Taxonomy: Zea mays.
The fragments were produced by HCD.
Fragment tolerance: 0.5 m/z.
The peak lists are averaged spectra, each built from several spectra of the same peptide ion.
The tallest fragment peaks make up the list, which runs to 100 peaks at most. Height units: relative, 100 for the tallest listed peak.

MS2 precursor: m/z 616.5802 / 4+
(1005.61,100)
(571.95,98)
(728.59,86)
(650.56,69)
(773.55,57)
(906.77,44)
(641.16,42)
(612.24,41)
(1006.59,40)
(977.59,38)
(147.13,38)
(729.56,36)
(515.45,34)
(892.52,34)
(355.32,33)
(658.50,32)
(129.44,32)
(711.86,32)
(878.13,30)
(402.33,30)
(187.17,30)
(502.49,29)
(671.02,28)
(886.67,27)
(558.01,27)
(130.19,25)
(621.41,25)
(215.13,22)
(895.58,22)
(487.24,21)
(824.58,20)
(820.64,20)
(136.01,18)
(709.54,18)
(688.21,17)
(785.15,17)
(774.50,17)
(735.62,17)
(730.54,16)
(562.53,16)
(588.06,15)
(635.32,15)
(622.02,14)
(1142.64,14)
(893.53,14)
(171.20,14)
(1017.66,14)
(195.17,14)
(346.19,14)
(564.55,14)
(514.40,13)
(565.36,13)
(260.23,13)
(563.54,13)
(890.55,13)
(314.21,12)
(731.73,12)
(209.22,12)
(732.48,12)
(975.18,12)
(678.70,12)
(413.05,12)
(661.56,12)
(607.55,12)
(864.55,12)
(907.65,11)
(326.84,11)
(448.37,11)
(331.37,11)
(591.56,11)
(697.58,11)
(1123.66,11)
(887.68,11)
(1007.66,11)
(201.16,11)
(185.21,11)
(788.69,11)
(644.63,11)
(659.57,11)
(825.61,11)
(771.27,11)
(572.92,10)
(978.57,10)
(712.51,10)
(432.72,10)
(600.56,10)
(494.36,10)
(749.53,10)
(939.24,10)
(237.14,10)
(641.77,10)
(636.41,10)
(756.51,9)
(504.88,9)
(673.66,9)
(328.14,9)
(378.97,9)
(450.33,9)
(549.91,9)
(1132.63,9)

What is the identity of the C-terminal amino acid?
Lysine (K).

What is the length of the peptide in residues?
A total of 23 residues.

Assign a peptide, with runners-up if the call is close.
DGTAIRDYIHVVDLADGHIAALK [99%]

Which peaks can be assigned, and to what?
147.13,y1
260.23,y2
331.37,y3
402.33,y4
515.45,y5
709.54,y7
355.32,y7++
824.58,y8
895.58,y9
1123.66,y11
562.53,y11++
661.56,y13++
892.52,b8
1005.61,b9
1142.64,b10
571.95,b10++
621.41,b11++
671.02,b12++
728.59,b13++
785.15,b14++
820.64,b15++
878.13,b16++
906.77,b17++
975.18,b18++
650.56,b18+++
711.86,b20+++
773.55,b22+++
864.55,a8
977.59,a9
136.01,imm(Y)
825.61,y8 M+1
893.53,b8 M+1
1006.59,b9 M+1

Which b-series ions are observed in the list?
b8, b9, b10, b11, b12, b13, b14, b15, b16, b17, b18, b20 and b22.

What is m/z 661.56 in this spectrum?
That peak, m/z 661.56, is y13++: the last 13 residues (VVDLADGHIAALK), charge 2+.

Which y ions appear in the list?
y1, y2, y3, y4, y5, y7, y8, y9, y11 and y13.

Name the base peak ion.
Identity of m/z 1005.61: b9 - the first 9 residues (DGTAIRDYI), charge 1+.